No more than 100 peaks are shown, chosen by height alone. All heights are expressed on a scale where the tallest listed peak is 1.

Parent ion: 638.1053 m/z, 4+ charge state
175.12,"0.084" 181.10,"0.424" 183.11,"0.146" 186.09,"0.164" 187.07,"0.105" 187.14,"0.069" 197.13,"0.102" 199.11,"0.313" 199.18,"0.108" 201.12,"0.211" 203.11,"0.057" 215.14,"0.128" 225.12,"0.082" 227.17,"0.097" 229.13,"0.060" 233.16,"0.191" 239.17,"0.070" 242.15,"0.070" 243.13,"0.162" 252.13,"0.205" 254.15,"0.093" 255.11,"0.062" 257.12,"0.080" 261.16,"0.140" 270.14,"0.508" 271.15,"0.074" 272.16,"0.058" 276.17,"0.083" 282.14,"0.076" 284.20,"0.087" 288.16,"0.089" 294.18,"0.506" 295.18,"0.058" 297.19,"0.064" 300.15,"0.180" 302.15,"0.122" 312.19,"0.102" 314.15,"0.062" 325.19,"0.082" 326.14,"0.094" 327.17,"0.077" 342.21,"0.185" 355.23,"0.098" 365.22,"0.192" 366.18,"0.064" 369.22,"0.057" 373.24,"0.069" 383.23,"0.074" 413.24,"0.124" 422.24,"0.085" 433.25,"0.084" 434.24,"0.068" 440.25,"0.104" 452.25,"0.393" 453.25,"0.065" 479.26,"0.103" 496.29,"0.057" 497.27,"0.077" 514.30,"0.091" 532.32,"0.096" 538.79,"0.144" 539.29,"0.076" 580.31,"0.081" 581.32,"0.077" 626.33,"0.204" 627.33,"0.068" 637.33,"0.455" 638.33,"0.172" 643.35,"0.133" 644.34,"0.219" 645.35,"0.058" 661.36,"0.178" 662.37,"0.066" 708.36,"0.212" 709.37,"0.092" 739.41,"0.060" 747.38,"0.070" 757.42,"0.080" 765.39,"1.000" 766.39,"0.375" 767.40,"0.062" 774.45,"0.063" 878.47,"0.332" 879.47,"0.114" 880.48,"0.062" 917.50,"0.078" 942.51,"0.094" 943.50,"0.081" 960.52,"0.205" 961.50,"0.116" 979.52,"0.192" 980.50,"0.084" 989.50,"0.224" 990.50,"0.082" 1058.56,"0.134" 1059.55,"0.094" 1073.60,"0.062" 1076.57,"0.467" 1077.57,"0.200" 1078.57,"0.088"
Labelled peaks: {"181.10": "internal-PT-H2O", "183.11": "y3++", "186.09": "internal-GQ", "187.07": "internal-EG", "187.14": "internal-TL-CO", "197.13": "internal-TL-H2O", "199.11": "internal-PT", "199.18": "internal-II-CO", "201.12": "internal-IS", "215.14": "internal-TL", "225.12": "internal-LE-H2O", "227.17": "internal-II", "229.13": "internal-GK[+43.0058]", "233.16": "internal-FL-CO", "242.15": "internal-LGA", "243.13": "internal-LE", "254.15": "internal-TLG-H2O", "257.12": "internal-AGQ", "261.16": "internal-FL", "270.14": "internal-ISS-H2O", "271.15": "internal-ISS-H2O 13C", "272.16": "internal-TLG", "276.17": "y2-H2O", "282.14": "y5-NH3++", "284.20": "internal-GII", "288.16": "internal-ISS", "294.18": "y2", "295.18": "y2 13C", "300.15": "internal-LEG", "312.19": "internal-LPT", "314.15": "internal-GAGQ", "325.19": "b3-NH3", "342.21": "b3", "365.22": "y3", "369.22": "internal-PTLG", "433.25": "internal-ATFL", "434.24": "y4-H2O", "440.25": "internal-PTLGA", "452.25": "y4", "453.25": "y4 13C", "496.29": "b5-H2O", "497.27": "b5-NH3", "514.30": "b5", "538.79": "y11++", "539.29": "y11++ 13C", "580.31": "y5", "643.35": "b6-H2O", "644.34": "b6-NH3", "645.35": "b6-NH3 13C", "661.36": "b6", "662.37": "b6 13C", "708.36": "y7", "709.37": "y7 13C", "747.38": "y8-H2O", "757.42": "b7-NH3", "765.39": "y8", "766.39": "y8 13C", "767.40": "y8 13C2", "774.45": "b7", "878.47": "y9", "879.47": "y9 13C", "880.48": "y9 13C2", "942.51": "b9-H2O", "960.52": "b9", "961.50": "y10-H2O", "979.52": "y10", "1058.56": "y11-H2O", "1073.60": "b10", "1076.57": "y11", "1077.57": "y11 13C", "1078.57": "y11 13C2"}
Potential peptides:
1. LGK[+43.0058]ATFLEGIISSLPTLGAGQSAFK	more likely than not, 70%
2. [+43.0058]-LGKATFLEGIISSLPTLGAGQSAFK	less likely, 20%
Precursor neutral mass: 2548.392 Da

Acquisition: Proteolysis: trypsin. Fragmentation = HCD.